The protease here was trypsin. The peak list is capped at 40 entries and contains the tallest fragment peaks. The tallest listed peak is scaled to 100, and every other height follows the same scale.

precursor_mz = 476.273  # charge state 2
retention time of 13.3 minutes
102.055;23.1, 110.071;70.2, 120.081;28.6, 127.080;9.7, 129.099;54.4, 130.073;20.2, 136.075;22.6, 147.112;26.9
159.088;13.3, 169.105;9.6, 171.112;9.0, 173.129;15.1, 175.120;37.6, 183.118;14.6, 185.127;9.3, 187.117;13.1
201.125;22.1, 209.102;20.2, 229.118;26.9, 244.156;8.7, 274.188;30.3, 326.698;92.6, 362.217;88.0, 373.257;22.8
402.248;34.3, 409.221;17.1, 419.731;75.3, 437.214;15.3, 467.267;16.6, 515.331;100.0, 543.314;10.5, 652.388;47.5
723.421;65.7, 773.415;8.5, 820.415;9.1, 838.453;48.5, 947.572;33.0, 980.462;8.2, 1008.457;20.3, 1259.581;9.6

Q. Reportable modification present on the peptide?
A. No.

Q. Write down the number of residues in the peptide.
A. Its length is 8 residues.

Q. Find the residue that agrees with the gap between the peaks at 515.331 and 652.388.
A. Observed 137.057, residue mass 137.059, matched to histidine (H).

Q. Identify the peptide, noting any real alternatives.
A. LDAHLNLR - 99%

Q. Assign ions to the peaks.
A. 175.120 is y1+, 402.248 is y3+, 515.331 is y4+, 652.388 is y5+, 326.698 is y5++, 723.421 is y6+, 362.217 is y6++, 838.453 is y7+, 419.731 is y7++, 229.118 is b2+, 437.214 is b4+, 201.125 is a2+, 409.221 is a4+, 467.267 is precursor-H2O++, 209.102 is int AH, 110.071 is immonium H

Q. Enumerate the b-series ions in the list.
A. b2 and b4.

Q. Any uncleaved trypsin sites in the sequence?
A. The peptide contains none.

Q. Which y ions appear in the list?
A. y1, y3, y4, y5, y6 and y7.